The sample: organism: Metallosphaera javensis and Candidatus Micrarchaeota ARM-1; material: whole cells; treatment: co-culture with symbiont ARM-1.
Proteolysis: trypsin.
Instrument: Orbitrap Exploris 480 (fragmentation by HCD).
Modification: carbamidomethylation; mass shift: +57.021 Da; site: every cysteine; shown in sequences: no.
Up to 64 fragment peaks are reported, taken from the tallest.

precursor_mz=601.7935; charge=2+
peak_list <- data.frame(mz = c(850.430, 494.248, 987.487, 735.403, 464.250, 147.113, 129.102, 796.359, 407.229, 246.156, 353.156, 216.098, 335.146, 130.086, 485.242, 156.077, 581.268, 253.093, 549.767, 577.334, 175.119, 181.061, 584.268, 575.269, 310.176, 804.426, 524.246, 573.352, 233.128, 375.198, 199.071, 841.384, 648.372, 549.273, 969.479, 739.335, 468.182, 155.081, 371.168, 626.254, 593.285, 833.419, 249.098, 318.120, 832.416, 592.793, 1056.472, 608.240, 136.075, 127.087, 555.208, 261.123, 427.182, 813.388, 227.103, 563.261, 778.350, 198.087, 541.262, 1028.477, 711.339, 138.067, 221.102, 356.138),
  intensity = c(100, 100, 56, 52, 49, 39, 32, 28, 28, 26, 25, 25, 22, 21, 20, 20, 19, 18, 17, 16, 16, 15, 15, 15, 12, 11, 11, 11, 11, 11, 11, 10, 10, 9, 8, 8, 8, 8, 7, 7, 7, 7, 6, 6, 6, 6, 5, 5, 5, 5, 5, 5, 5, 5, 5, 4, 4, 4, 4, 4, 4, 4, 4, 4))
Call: SQHN(+0.98)SALGPYK
Estimated confidence: firm
Competing matches: n/a
Elemental formula: C52H79N15O18
Calculated monoisotopic mass: 1201.5728 Da
Precursor error: -0.3 ppm
Bonds covered: 9 of 10
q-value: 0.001
Neutral mass: 1201.572 Da
Peak labels:
ion	m/z
int. GP-CO	127.087
y1-H2O	129.102
y1-NH3	130.086
imm. Y	136.075
y1	147.113
int. GP	155.081
b2-H2O	198.087
b2-NH3	199.071
b2	216.098
int. PY-CO	233.128
int. HN(+0.98)	253.093
int. PY	261.123
y2	310.176
b3-H2O	335.146
b3	353.156
y3	407.229
y4	464.250
b4	468.182
y9-H2O^2	485.242
y9^2	494.248
y10-H2O^2	549.273
y10-NH3^2	549.767
y5	577.334
precursor-H2O^2	592.793
precursor-NH3^2	593.285
b6-H2O	608.240
b6	626.254
y6	648.372
a7	711.339
y7	735.403
b7	739.335
b8-H2O	778.350
b8	796.359
y8-H2O	832.416
y8	850.430
y9-H2O	969.479
y9	987.487
a10	1028.477
b10	1056.472